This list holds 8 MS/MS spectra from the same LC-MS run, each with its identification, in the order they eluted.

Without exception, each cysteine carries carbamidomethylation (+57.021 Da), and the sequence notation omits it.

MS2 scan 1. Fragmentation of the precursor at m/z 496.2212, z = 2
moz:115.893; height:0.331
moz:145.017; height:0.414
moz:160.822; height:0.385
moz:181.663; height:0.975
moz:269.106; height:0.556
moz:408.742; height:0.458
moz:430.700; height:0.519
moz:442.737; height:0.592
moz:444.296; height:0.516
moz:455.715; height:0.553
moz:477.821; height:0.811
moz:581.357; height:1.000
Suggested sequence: MHTAQM[Oxidation]EK, 0.90
Share of listed intensity explained: 15%
Peak identities:
b2: 269.11
y7^2+: 430.70

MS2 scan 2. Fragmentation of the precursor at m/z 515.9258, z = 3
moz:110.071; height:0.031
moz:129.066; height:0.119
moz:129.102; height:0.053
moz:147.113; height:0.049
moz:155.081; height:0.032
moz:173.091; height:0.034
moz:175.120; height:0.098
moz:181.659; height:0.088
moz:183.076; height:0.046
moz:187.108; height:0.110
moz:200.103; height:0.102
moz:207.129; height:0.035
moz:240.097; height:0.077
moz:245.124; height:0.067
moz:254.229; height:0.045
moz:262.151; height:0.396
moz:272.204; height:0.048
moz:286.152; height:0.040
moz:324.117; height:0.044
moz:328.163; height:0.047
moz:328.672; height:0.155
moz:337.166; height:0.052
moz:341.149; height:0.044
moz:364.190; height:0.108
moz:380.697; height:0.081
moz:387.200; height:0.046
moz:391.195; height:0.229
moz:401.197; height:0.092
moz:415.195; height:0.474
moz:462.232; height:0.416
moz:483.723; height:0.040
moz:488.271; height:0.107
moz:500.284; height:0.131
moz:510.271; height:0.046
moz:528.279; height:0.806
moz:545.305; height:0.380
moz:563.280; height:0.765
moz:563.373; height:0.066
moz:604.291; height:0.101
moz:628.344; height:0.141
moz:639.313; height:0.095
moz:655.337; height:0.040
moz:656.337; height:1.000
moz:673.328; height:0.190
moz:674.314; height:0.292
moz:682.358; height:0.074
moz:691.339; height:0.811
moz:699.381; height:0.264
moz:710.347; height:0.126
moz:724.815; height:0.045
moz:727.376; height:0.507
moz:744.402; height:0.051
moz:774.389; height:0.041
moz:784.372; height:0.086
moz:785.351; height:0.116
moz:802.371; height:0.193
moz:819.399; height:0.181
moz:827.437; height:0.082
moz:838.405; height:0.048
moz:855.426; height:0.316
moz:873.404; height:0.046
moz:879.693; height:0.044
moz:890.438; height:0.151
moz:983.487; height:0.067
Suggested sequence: REELQAQQTAESR, 0.99
Share of listed intensity explained: 81%
Peak identities:
TA-H2O internal: 155.08
TA internal: 173.09
y1: 175.12
QA internal: 200.10
y2-NH3: 245.12
y2: 262.15
b2: 286.15
QAQ internal: 328.16
b5^2+: 328.67
y6-H2O^2+: 337.17
b6^2+: 364.19
a3: 387.20
y3: 391.20
y7-H2O^2+: 401.20
b3: 415.20
y4: 462.23
a4: 500.28
b4-H2O: 510.27
b4: 528.28
y5: 563.28
a5: 628.34
b5-NH3: 639.31
b5: 656.34
y6-H2O: 673.33
y6-NH3: 674.31
y6: 691.34
a6: 699.38
b6-NH3: 710.35
b6: 727.38
y7-NH3: 802.37
y7: 819.40
a7: 827.44
b7-NH3: 838.41
b7: 855.43
y8-NH3: 873.40
y8: 890.44
b8: 983.49

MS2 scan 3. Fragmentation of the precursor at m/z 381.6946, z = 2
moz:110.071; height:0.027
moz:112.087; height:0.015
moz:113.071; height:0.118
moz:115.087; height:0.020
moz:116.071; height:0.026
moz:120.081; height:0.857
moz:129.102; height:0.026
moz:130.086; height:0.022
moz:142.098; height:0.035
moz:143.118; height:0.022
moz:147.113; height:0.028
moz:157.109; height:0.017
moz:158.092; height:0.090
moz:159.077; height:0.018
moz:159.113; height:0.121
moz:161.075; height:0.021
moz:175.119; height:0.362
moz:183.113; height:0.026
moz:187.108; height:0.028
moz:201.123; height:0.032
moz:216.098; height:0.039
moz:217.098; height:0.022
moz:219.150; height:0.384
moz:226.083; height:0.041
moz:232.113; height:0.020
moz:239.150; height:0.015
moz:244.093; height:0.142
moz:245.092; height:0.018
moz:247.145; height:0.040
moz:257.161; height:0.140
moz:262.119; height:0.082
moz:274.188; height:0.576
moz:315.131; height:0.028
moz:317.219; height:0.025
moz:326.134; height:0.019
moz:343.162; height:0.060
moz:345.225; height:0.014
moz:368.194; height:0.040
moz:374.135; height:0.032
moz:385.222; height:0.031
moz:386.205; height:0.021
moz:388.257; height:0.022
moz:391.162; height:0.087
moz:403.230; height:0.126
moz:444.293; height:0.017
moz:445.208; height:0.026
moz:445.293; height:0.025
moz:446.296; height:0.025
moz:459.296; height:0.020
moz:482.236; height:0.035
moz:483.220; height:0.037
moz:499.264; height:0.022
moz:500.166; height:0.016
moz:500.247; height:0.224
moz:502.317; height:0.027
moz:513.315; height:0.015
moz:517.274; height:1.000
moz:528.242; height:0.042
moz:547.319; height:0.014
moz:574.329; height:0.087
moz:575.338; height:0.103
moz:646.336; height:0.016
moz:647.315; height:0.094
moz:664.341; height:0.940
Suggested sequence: GMDAAGLK, 0.90
Share of listed intensity explained: 2%
Peak identities:
y1-H2O: 129.10
y1-NH3: 130.09
y1: 147.11
a2: 161.08
y3: 317.22
y4: 388.26
y5: 459.30

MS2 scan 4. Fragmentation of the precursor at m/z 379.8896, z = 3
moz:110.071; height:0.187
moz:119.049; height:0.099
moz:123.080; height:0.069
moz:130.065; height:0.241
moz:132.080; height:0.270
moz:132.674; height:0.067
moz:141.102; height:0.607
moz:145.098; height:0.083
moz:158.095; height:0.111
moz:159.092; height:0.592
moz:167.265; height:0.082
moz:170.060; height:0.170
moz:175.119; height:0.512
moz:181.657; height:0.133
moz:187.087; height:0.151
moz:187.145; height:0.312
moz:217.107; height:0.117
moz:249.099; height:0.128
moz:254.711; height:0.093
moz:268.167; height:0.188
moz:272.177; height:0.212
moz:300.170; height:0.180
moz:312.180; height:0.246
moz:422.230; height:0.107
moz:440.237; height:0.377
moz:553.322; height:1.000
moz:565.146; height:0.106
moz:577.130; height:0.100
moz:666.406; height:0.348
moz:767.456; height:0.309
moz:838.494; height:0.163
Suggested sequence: LWATILQHR, 0.99
Share of listed intensity explained: 59%
Peak identities:
imm(H): 110.07
y1-NH3: 158.10
imm(W): 159.09
y1: 175.12
a2: 272.18
b2: 300.17
y2: 312.18
y3-H2O: 422.23
y3: 440.24
y4: 553.32
y5: 666.41
y6: 767.46
y7: 838.49

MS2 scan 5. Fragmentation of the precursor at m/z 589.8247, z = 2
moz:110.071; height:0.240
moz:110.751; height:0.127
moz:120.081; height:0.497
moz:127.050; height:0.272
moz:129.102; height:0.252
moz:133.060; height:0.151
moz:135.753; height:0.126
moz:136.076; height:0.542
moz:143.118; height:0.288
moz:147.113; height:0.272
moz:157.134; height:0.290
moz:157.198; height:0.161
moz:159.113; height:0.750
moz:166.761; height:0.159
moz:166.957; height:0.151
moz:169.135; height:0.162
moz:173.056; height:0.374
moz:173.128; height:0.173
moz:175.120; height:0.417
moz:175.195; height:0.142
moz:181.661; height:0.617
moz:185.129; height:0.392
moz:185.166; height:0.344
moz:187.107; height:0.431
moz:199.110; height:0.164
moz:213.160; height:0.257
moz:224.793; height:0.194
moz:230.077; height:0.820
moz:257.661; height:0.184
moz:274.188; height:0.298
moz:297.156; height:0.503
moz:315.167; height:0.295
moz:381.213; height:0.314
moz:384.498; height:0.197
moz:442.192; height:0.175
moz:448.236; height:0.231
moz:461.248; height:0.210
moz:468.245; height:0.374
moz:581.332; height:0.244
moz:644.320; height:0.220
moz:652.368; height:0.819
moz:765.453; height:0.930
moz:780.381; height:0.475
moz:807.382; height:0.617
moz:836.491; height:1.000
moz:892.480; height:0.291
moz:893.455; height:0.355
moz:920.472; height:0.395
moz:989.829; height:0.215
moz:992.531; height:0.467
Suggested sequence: GDGLALALSYAK, 0.99
Share of listed intensity explained: 34%
Peak identities:
y1-H2O: 129.10
imm(Y): 136.08
y1: 147.11
b2: 173.06
b3: 230.08
y3: 381.21
y4: 468.25
y5: 581.33
y6: 652.37
y7: 765.45
y8: 836.49

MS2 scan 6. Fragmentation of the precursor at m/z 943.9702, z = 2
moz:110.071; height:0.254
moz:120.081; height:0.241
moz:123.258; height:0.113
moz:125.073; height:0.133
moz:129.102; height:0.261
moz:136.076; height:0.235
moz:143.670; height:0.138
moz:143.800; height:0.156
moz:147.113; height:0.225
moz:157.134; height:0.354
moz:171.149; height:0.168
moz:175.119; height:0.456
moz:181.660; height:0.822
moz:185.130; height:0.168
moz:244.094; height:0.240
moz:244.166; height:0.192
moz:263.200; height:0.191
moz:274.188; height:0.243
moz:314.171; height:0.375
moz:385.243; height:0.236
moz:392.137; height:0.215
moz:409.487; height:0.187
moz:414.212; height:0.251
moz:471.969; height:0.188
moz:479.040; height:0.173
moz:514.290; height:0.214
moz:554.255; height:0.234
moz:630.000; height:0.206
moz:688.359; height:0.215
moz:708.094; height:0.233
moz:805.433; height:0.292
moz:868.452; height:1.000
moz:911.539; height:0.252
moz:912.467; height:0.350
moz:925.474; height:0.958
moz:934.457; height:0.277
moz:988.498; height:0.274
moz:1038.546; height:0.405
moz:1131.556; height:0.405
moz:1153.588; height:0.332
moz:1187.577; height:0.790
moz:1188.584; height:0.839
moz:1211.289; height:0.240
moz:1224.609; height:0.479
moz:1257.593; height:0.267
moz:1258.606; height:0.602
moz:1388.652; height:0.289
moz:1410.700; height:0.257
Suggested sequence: AEIYWADLGPPSGSQPAK, 0.90
Share of listed intensity explained: 25%
Peak identities:
y1-H2O: 129.10
imm(Y): 136.08
y1: 147.11
b3: 314.17
PPSGSQ internal: 554.26
y9: 868.45
y10: 925.47
y12: 1153.59
y14: 1410.70

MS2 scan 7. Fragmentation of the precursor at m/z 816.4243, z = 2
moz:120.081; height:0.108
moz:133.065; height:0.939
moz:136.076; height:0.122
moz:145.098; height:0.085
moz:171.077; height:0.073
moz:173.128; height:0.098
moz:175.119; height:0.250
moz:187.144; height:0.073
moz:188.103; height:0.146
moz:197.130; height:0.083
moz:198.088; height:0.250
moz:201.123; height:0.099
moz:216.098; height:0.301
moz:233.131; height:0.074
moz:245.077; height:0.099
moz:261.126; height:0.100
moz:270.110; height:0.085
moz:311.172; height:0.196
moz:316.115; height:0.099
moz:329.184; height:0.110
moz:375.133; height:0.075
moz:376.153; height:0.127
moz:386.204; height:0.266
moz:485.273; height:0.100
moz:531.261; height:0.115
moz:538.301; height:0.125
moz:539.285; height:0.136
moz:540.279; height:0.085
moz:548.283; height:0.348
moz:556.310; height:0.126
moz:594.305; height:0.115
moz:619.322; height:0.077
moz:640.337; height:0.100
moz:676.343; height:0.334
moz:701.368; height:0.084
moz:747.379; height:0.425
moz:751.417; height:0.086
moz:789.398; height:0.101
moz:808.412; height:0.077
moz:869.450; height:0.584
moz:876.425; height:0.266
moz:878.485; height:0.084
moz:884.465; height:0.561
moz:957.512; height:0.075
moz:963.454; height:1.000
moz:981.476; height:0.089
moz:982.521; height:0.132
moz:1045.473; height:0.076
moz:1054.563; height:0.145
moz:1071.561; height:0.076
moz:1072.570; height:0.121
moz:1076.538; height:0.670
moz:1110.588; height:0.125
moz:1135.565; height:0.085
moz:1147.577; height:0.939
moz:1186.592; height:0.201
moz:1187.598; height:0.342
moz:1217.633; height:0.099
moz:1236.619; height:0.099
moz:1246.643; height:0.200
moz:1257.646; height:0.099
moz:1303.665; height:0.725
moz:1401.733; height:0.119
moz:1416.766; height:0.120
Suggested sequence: NTIGVAISEAGAPFER, 0.99
Share of listed intensity explained: 56%
Peak identities:
imm(F): 120.08
IS-CO internal: 173.13
y1: 175.12
a2: 188.10
b2-H2O: 198.09
IS internal: 201.12
b2: 216.10
b3-H2O: 311.17
b3: 329.18
b4: 386.20
b5: 485.27
y4-NH3: 531.26
b6-H2O: 538.30
b6-NH3: 539.29
y4: 548.28
b6: 556.31
y5: 619.32
y6: 676.34
y7: 747.38
y8: 876.43
y9: 963.45
y10: 1076.54
y11: 1147.58
y12: 1246.64
y13: 1303.67

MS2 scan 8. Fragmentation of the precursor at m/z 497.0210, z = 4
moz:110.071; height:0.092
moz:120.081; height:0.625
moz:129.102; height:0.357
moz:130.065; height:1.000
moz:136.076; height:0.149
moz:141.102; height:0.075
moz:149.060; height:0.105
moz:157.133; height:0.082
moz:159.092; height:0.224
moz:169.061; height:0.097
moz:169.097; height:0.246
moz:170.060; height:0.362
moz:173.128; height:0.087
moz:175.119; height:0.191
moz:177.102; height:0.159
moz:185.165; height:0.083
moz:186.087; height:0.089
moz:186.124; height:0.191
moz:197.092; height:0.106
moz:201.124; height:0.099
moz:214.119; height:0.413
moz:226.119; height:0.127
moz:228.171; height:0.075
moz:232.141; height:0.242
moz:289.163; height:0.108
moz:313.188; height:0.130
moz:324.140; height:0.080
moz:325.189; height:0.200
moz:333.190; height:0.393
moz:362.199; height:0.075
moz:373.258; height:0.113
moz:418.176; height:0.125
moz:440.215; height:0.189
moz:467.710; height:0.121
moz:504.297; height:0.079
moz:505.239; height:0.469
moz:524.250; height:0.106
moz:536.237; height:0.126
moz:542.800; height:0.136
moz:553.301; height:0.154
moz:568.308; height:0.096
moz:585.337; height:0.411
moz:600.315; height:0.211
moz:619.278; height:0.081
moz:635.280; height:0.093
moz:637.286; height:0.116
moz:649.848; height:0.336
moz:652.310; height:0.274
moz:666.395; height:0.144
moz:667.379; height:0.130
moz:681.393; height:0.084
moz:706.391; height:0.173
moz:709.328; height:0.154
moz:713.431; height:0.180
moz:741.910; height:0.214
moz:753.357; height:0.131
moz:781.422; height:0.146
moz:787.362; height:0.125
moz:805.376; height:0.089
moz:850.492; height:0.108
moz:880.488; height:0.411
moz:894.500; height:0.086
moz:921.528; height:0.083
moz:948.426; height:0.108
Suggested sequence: GQGFLALVDYAHKPEALR, 0.99
Share of listed intensity explained: 28%
Peak identities:
imm(H): 110.07
imm(F): 120.08
imm(Y): 136.08
b2-NH3: 169.06
y1: 175.12
b2: 186.09
y9^3+: 362.20
y9^2+: 542.80
y5-NH3: 568.31
y5: 585.34
y10^2+: 600.32
y11^2+: 649.85
y12^2+: 706.39
y6: 713.43
y13^2+: 741.91
y7: 850.49
y8: 921.53

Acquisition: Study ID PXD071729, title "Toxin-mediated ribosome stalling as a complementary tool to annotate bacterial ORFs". The sample originates from Mycobacterium tuberculosis H37Rv. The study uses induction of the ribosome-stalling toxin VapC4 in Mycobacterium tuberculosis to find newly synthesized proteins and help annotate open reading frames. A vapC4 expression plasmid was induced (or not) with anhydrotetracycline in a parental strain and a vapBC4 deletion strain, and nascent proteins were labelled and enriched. Digestion enzyme: trypsin. Instrument = Orbitrap Eclipse.